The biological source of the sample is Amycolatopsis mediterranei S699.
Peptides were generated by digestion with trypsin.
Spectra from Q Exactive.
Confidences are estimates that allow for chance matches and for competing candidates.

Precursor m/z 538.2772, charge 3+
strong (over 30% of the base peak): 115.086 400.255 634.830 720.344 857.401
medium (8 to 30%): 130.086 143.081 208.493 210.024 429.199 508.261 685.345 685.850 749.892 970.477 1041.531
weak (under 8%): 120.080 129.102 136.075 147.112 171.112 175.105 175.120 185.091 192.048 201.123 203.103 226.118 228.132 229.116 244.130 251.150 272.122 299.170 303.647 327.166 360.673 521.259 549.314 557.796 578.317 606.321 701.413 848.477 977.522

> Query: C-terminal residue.
Arginine [R].

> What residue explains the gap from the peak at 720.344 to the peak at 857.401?
The peaks are 137.057 apart, matching histidine (H) with residue mass 137.059.

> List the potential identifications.
AATTGGLALHPDWFR, 0.99

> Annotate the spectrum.
175.120 = y1, 508.261 = y3, 720.344 = y5, 360.673 = y5^2, 857.401 = y6, 429.199 = y6^2, 970.477 = y7, 1041.531 = y8, 521.259 = y8^2, 606.321 = y10^2, 634.830 = y11^2, 685.345 = y12^2, 143.081 = b2, 244.130 = b3, 226.118 = b3-H2O, 327.166 = b4-H2O, 115.086 = a2, 171.112 = internal-GL, 175.105 = internal-TT-CO, 185.091 = internal-TT-H2O, 203.103 = internal-TT, 228.132 = internal-GGL, 251.150 = internal-LH, 299.170 = internal-GGLA, 120.080 = Imm-F

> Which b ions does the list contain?
b2 and b3.

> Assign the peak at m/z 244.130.
The peak at m/z 244.130 belongs to b3, i.e. the first 3 residues (AAT), charge 1+.

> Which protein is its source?
Condensation domain-containing protein involved in non-ribosomal peptide synthesis (RAM_31965, A0A9R0P1Z3), residues 1069 to 1083.